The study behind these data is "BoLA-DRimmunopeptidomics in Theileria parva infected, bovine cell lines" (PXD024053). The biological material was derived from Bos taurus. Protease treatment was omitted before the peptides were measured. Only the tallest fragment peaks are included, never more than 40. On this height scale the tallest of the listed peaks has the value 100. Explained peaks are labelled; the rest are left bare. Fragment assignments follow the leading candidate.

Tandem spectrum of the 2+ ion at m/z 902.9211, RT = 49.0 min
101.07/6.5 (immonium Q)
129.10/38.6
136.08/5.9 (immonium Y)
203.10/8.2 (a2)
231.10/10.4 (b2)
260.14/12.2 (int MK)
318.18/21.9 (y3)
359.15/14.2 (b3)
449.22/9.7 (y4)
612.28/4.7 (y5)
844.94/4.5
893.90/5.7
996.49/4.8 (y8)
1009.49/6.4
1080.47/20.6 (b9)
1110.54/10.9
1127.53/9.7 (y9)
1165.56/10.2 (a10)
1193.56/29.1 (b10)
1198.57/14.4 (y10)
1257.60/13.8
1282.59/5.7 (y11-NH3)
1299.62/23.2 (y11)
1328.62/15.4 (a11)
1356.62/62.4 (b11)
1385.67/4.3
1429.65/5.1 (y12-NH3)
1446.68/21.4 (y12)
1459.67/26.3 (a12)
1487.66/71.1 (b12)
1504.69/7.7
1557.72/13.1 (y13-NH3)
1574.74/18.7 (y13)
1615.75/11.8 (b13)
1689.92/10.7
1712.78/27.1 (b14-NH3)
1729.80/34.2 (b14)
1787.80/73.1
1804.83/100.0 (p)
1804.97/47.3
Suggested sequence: TEQFTAMRDLYMKNG
Probability correct: 99%
Modified residues: none
Chemical formula: C77H121N21O25S2
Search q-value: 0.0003
Residues the ladder does not order: T1-E2, R8-D9